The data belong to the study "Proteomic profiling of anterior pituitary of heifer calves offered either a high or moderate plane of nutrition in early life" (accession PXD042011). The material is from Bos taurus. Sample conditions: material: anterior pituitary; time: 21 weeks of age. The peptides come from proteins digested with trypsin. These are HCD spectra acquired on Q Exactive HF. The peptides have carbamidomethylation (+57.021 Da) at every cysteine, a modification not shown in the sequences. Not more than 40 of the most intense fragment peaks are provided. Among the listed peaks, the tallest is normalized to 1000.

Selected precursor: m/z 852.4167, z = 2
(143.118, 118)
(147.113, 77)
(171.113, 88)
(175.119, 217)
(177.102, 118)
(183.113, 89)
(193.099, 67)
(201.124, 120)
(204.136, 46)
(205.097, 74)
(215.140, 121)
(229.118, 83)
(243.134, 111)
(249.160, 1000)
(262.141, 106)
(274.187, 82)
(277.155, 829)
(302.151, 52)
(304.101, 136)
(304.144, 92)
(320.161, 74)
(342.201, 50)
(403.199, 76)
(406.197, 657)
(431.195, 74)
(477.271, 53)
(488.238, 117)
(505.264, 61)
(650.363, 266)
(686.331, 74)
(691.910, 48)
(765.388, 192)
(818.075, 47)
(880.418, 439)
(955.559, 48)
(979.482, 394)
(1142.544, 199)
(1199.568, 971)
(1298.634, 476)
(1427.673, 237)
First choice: YLEVGYVDDTQFVR (99%)
Modifications: none
Molecular formula: C78H114N18O25
Mass error: -0.8 ppm
Explained intensity: 81%
Backbone bonds with an ion: 10 of 13
Measured neutral mass: 1702.819 Da
Residues whose order the peaks leave open: Y1-L2, T10-F12
Peak annotations: y1 (175.119) | internal EV-CO (201.124) | internal LE-CO (215.140) | internal EV (229.118) | internal LE (243.134) | a2 (249.160) | y2 (274.187) | b2 (277.155) | internal VGY (320.161) | internal LEV (342.201) | b3 (406.197) | a4 (477.271) | b4 (505.264) | y5 (650.363) | y6 (765.388) | y7 (880.418) | y8 (979.482) | y9 (1142.544) | y10 (1199.568) | y11 (1298.634) | y12 (1427.673)